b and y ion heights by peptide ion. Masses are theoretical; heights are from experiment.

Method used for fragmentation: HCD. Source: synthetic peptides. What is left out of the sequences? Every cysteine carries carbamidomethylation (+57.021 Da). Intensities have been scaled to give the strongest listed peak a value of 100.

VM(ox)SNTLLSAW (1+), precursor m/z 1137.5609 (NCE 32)
205.097 (29) [y1] 247.111 (93) [b2] 276.134 (22) [y2] 334.143 (44) [b3] 448.186 (39) [b4] 549.234 (91) [b5]
662.318 (100) [b6] 775.402 (33) [b7]

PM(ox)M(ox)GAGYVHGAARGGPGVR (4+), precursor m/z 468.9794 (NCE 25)
175.119 (8) [y1] 214.634 (5) [y4++] 245.095 (14) [b2] 345.525 (81) [y11+++] 378.548 (15) [y12+++] 392.131 (3) [b3]
420.744 (4) [y9++] 449.254 (91) [y10++] 451.909 (8) [y14+++] 488.704 (15) [b9++] 494.596 (14) [y16+++] 517.215 (9) [b10++]
517.784 (100) [y11++] 543.607 (37) [y17+++] 566.933 (6) [b18+++] 567.318 (15) [y12++] 577.211 (6) [b6] 592.619 (21) [y18+++]
677.360 (12) [y14++] 740.274 (20) [b7] 839.343 (11) [b8]

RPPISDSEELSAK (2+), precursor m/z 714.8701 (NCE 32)
147.113 (65) [y1] 218.150 (55) [y2] 254.161 (11) [b2] 305.182 (64) [y3] 418.266 (24) [y4] 441.719 (8) [b8++]
464.298 (5) [b4] 506.241 (25) [b9++] 547.309 (7) [y5] 551.330 (5) [b5] 562.783 (5) [b10++] 588.293 (7) [y11++]
606.299 (16) [b11++] 636.820 (14) [y12++] 666.357 (38) [b6] 763.383 (13) [y7] 882.432 (37) [b8] 965.442 (5) [y9]
1011.474 (100) [b9] 1124.558 (35) [b10] 1211.590 (35) [b11] 1272.632 (15) [y12] 1282.627 (35) [b12]

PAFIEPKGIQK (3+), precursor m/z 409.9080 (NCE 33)
147.113 (59) [y1] 169.097 (82) [b2] 275.171 (15) [y2] 316.166 (65) [b3] 335.716 (48) [y6++] 420.734 (9) [b8++]
429.250 (26) [b4] 445.277 (51) [y4] 456.779 (16) [y8++] 530.313 (24) [y9++] 558.292 (22) [b5] 565.832 (12) [y10++]
573.372 (27) [y5] 670.425 (100) [y6] 799.467 (22) [y7] 912.551 (18) [y8]

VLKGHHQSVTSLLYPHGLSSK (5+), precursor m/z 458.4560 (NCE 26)
147.113 (17) [y1] 213.160 (18) [b2] 234.145 (5) [y2] 296.500 (4) [b8+++] 314.674 (47) [y6++] 321.177 (4) [y3]
334.519 (4) [y9+++] 363.201 (100) [y7++] 363.205 (100) [b10+++] 372.213 (4) [y10+++] 392.216 (3) [b11+++] 400.730 (7) [b7++]
434.907 (4) [y12+++] 444.246 (37) [b8++] 444.732 (62) [y8++] 491.282 (19) [y5] 493.780 (30) [b9++] 501.274 (58) [y9++]
544.304 (19) [b10++] 557.816 (16) [y10++] 587.820 (48) [b11++] 601.332 (17) [y11++] 628.341 (13) [y6] 644.362 (18) [b12++]
651.856 (5) [y12++] 701.390 (5) [y13++] 725.394 (73) [y7] 888.457 (10) [y8]

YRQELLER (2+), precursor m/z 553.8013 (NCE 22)
175.119 (98) [y1] 320.172 (15) [b2] 530.330 (46) [y4] 577.273 (18) [b4] 787.431 (37) [y6] 932.484 (100) [b7]

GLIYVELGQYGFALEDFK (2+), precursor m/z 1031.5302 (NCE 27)
147.113 (3) [y1] 171.113 (2) [b2] 284.197 (39) [b3] 294.181 (13) [y2] 409.208 (13) [y3] 447.260 (22) [b4]
538.251 (16) [y4] 546.329 (13) [b5] 651.335 (15) [y5] 675.371 (30) [b6] 722.372 (19) [y6] 788.455 (16) [b7]
845.477 (4) [b8] 869.440 (10) [y7] 926.462 (39) [y8] 973.535 (5) [b9] 1003.019 (2) [y17++] 1089.525 (37) [y9]
1136.599 (6) [b10] 1217.584 (15) [y10] 1274.605 (100) [y11] 1387.689 (38) [y12] 1516.732 (52) [y13] 1615.800 (20) [y14]
1778.864 (10) [y15]

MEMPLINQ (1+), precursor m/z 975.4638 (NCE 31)
147.076 (17) [y1] 261.090 (69) [b2] 261.119 (32) [y2] 392.131 (42) [b3] 489.184 (31) [b4] 584.340 (100) [y5]
602.268 (30) [b5] 715.352 (18) [b6]

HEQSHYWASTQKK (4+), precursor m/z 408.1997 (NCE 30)
147.113 (36) [y1] 252.661 (4) [y4++] 267.109 (32) [b2] 275.208 (44) [y2] 296.177 (9) [y5++] 310.133 (81) [b5++]
391.664 (83) [b6++] 395.167 (12) [b3] 403.266 (26) [y3] 424.735 (5) [y7++] 482.199 (26) [b4] 484.704 (90) [b7++]
504.314 (42) [y4] 520.223 (100) [b8++] 563.739 (15) [b9++] 591.346 (49) [y5] 619.258 (64) [b5] 662.383 (33) [y6]
782.322 (61) [b6]

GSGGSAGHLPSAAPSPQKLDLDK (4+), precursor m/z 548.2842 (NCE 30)
145.061 (46) [b2] 147.113 (16) [y1] 202.082 (6) [b3] 259.104 (5) [b4] 262.140 (8) [y2] 346.136 (2) [b5]
362.672 (2) [b9++] 366.219 (1) [y6++] 375.224 (15) [y3] 380.880 (5) [y10+++] 478.774 (43) [y8++] 489.600 (37) [y14+++]
522.290 (9) [y9++] 527.294 (7) [y15+++] 570.817 (59) [y10++] 572.981 (7) [y16+++] 591.988 (10) [y17+++] 603.335 (9) [y5]
606.335 (12) [y11++] 611.253 (6) [b8] 615.667 (13) [y18+++] 641.854 (10) [y12++] 644.678 (16) [y19+++] 663.685 (34) [y20+++]
682.692 (100) [y21+++] 685.370 (18) [y13++] 724.337 (6) [b9] 731.430 (7) [y6] 733.896 (82) [y14++] 790.438 (13) [y15++]
908.422 (3) [b11] 908.453 (3) [b20++] 956.541 (25) [y8] 1043.573 (7) [y9] 1140.626 (26) [y10]

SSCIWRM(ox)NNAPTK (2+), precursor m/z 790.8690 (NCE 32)
147.113 (16) [y1] 248.160 (10) [y2] 335.102 (9) [b3] 345.213 (51) [y3] 416.250 (8) [y4] 583.247 (4) [b9++]
618.766 (3) [b10++] 644.336 (3) [y6] 703.837 (3) [y11++] 747.353 (4) [y12++] 790.366 (92) [b6] 791.372 (100) [y7]
947.473 (4) [y8] 1133.552 (3) [y9] 1165.488 (5) [b9] 1236.525 (19) [b10]

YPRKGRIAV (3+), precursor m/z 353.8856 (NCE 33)
118.086 (4) [y1] 189.123 (2) [y2] 379.725 (3) [b6++] 400.267 (7) [y7++] 436.267 (1) [b7++] 448.793 (100) [y8++]
471.785 (1) [b8++] 515.330 (4) [y5] 643.425 (10) [y6]

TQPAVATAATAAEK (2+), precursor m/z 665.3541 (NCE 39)
147.113 (28) [y1] 230.114 (100) [b2] 276.155 (23) [y2] 327.166 (21) [b3] 347.193 (48) [y3] 398.203 (43) [b4]
418.230 (39) [y4] 497.272 (10) [b5] 519.277 (50) [y5] 568.309 (14) [b6] 590.314 (42) [y6] 661.352 (36) [y7]
762.399 (58) [y8] 833.436 (70) [y9] 932.505 (39) [y10] 1003.542 (25) [y11] 1100.595 (40) [y12]

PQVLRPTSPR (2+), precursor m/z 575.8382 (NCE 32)
175.119 (48) [y1] 226.119 (100) [b2] 272.172 (19) [y2] 325.187 (45) [b3] 413.748 (8) [y7++] 440.256 (6) [b8++]
463.283 (9) [y8++] 527.312 (12) [y9++] 557.304 (87) [y5] 594.372 (34) [b5] 879.505 (19) [b8] 976.557 (7) [b9]